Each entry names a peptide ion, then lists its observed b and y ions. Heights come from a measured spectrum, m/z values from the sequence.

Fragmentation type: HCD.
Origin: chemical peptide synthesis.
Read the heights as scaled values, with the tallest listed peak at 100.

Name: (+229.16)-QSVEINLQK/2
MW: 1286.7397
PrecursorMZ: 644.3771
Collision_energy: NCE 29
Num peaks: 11
147.113 28 y1
275.171 26 y2
358.229 6 b1
388.255 9 y3
502.298 11 y4
544.329 22 b3
673.372 80 b4
786.456 52 b5
900.499 100 b6
1013.583 70 b7
1141.641 33 b8

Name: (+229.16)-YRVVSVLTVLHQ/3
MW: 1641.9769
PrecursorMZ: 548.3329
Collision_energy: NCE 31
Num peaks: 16
147.076 24 y1
275.171 2 b2++
284.135 36 y2
397.219 4 y3
467.290 2 b6++
523.832 8 b7++
549.335 4 b2
574.355 51 b8++
597.336 3 y5
623.890 100 b9++
680.432 97 b10++
710.420 2 y6
748.961 9 b11++
1147.704 4 b8
1246.772 4 b9
1359.856 5 b10

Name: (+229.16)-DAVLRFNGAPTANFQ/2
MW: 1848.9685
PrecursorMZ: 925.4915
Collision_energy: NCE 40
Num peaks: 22
147.076 80 y1
294.145 47 y2
345.197 93 b1
408.188 3 y3
416.234 70 b2
515.303 100 b3
523.303 6 b7++
551.814 21 b8++
587.333 30 b9++
628.387 52 b4
635.859 18 b10++
686.383 44 b11++
721.901 19 b12++
778.923 24 b13++
784.488 10 b5
931.556 3 b6
1045.599 6 b7
1102.621 11 b8
1173.658 15 b9
1371.758 5 b11
1505.786 6 y14
1556.838 5 b13

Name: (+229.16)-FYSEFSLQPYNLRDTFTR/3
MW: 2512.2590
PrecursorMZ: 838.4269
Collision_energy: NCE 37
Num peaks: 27
175.119 91 y1
276.167 9 y2
377.239 62 b1
423.235 9 y3
454.751 4 y7++
511.773 7 y8++
524.283 100 y4
540.302 32 b2
627.334 30 b3
639.310 21 y5
641.831 26 y10++
705.860 9 y11++
756.377 79 b4
762.402 9 y12++
805.918 7 y13++
879.452 20 y14++
903.445 37 b5
937.986 6 b13++
943.973 11 y15++
987.489 17 y16++
990.477 55 b6
995.499 26 b14++
1069.021 15 y17++
1103.561 19 b7
1170.081 10 b17++
1231.620 18 b8
1282.654 8 y10

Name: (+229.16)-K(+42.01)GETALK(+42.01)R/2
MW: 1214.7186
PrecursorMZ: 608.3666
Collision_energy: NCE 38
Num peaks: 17
175.119 100 y1
344.197 5 b4++
345.224 5 y2
379.716 1 b5++
400.276 58 b1
457.297 10 b2
458.309 8 y3
521.311 3 b7++
529.346 9 y4
586.340 72 b3
630.393 40 y5
687.387 23 b4
758.425 59 b5
759.436 26 y6
816.457 66 y7
871.509 64 b6
1041.614 33 b7